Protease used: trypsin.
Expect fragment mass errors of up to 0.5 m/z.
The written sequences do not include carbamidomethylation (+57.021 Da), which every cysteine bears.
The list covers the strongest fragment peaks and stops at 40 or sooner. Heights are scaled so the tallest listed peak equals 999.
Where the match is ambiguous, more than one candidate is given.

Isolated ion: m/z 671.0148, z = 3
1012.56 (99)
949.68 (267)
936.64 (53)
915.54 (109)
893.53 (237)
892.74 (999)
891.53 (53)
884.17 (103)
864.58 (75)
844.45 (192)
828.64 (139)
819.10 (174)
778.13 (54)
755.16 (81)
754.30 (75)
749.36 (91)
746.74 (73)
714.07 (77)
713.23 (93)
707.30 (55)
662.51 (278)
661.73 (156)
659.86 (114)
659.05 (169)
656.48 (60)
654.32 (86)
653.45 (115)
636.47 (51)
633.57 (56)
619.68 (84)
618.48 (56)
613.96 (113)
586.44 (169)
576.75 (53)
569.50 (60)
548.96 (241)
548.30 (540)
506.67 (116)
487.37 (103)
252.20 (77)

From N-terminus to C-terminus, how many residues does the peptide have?
Its length is 17 residues.

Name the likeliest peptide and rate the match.
  INFEKLENCNYVVALGK	very high, 99%

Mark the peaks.
- y5, 487.37
- y6, 586.44
- y7, 749.36
- y14²⁺, 819.10
- y15²⁺, 892.74
- y16²⁺, 949.68
- b11²⁺, 713.23

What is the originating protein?
Plastin-3 (CGI_10020447, K1R2D6), residues 342 to 358 (shared; other genes: 6).

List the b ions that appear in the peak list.
b11.

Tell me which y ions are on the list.
y5, y6, y7, y14, y15 and y16.